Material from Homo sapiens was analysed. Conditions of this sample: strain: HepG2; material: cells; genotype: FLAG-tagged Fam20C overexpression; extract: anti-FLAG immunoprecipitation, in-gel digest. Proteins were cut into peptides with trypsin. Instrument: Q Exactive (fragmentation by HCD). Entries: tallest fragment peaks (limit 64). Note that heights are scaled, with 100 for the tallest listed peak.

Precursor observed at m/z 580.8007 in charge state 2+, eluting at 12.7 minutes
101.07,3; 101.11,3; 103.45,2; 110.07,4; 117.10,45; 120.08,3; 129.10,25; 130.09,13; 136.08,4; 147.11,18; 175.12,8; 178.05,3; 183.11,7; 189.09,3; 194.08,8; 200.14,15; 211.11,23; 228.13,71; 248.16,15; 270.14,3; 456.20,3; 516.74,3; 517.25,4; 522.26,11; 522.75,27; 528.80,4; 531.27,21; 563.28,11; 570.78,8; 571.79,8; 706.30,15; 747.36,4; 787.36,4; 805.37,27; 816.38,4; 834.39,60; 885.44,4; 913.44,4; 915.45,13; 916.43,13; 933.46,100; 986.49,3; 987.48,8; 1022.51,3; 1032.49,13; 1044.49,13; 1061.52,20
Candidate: VQVSYKGETK plus a sodium ion in place of a proton (+21.982 Da), site not determined (confidence 0.90)
Organism: Homo sapiens
Ion assignments: y8 933.46 | b2 228.13 | y7 834.39 | y9-NH3²⁺ 522.75 | y1-H2O 129.10 | b2-NH3 211.11 | y9²⁺ 531.27 | y9 1061.52 | y1 147.11 | a2 200.14 | y2 248.16 | y8-NH3 916.43 | y8-H2O 915.45 | y9-NH3 1044.49 | y1-NH3 130.09 | y9-H2O²⁺ 522.26 | parent-H2O²⁺ 571.79 | y6 747.36 | b8 913.44 | Imm-Y 136.08 | y7-H2O 816.38 | a8 885.44 | Imm-Q 101.07 | y4 456.20 | Imm-K 101.11